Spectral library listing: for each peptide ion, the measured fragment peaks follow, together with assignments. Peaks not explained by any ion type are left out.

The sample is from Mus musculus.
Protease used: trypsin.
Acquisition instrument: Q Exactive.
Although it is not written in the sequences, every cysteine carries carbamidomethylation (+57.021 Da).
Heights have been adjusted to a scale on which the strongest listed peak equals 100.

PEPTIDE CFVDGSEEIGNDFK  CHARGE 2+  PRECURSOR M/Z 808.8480
280.112 <100> [a2]
308.107 <38> [b2]
580.271 <19> [y5]
1210.523 <19> [y11]
1309.594 <15> [y12]
407.176 <14> [b3]
1095.496 <11> [y10]
693.360 <11> [y6]
120.081 <11> [Imm-F]
294.182 <11> [y2]
133.043 <6> [a1]
129.102 <5> [y1-18]
409.209 <5> [y3]
822.396 <5> [y7]
523.253 <5> [y4]
147.113 <4> [y1]
379.182 <4> [a3]
130.086 <4> [y1-17]
522.199 <3> [b4]
ID confidence: very strong

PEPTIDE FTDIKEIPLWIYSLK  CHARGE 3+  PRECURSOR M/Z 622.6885
159.092 <100> [Imm-W]
173.129 <91> [int. SL-28]
809.459 <75> [y6]
129.103 <65> [y1-18]
510.297 <65> [y4]
201.124 <60> [int. SL]
183.149 <42> [int. IP-28]
221.128 <37> [a2]
347.229 <36> [y3]
147.113 <33> [y1]
136.076 <32> [Imm-Y]
249.123 <28> [b2]
847.461 <25> [b7]
364.151 <25> [b3]
1019.592 <24> [y8]
260.198 <23> [y2]
272.176 <23> [int. LW-28]
397.222 <23> [int. PLW]
477.237 <23> [b4]
734.370 <22> [b6]
211.145 <21> [int. IP]
922.535 <20> [y7]
300.172 <19> [int. LW]
130.086 <10> [y1-17]
371.229 <10> [int. IKE]
242.187 <10> [y2-18]
346.139 <10> [b3-18]
277.155 <9> [int. IY]
1132.663 <8> [y9]
716.362 <8> [b6-18]
449.240 <8> [a4]
463.236 <7> [int. WIY]
249.160 <7> [int. IY-28]
231.112 <7> [b2-18]
258.144 <6> [int. KE]
240.134 <6> [int. KE-18]
ID confidence: very strong

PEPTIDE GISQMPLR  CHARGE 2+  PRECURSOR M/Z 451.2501
143.118 <100> [a2]
86.097 <92> [Imm-L/I]
731.387 <36> [y6]
385.256 <29> [y3]
175.119 <29> [y1]
216.098 <23> [int. SQ]
171.113 <22> [b2]
516.297 <22> [y4]
70.066 <16> [Imm-P]
101.072 <15> [Imm-Q]
644.353 <9> [y5]
84.045 <9> [Imm-Q-17]
368.231 <7> [y3-17]
183.113 <5> [int. IS-18]
627.330 <4> [y5-17]
173.129 <4> [int. IS-28]
112.087 <4> [Imm-R-17]
158.093 <3> [y1-17]
258.145 <3> [b3]
201.124 <3> [int. IS]
357.685 <3> [y6-17^2]
ID confidence: very strong